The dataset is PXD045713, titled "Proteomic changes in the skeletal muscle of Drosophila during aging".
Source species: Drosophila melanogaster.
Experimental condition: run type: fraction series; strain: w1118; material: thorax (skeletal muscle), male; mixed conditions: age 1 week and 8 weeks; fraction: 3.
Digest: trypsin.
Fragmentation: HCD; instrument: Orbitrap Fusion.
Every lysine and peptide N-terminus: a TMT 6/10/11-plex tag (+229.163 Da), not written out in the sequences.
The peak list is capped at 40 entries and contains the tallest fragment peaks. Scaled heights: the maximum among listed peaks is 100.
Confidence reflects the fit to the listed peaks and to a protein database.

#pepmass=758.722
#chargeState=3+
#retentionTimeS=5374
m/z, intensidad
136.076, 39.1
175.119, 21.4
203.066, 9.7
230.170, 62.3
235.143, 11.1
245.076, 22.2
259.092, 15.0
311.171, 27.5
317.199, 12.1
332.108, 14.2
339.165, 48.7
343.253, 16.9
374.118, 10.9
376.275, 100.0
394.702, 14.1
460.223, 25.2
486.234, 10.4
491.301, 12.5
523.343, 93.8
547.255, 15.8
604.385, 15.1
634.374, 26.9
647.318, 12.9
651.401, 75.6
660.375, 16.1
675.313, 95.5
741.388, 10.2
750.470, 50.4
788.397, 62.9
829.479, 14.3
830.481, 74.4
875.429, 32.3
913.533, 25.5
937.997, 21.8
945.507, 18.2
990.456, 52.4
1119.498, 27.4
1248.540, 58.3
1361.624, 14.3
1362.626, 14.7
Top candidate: DDSQLSDEELYVQFK, firm, 99%
Matched intensity: 74% | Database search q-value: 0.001 | Organism: Drosophila melanogaster | Precursor neutral mass: 2273.144 Da
Fragment assignments:
Imm-Y	136.076
DS internal	203.066
tag ion	230.170
DE internal	245.076
EE internal	259.092
a1	317.199
SDE internal	332.108
DEE internal	374.118
y1	376.275
b2	460.223
y2	523.343
b3	547.255
y3-NH3	634.374
a4	647.318
y3	651.401
b4	675.313
y4	750.470
b5	788.397
b6	875.429
y5	913.533
b7	990.456
b8	1119.498
b9	1248.540
b10	1361.624
b10 iso1	1362.626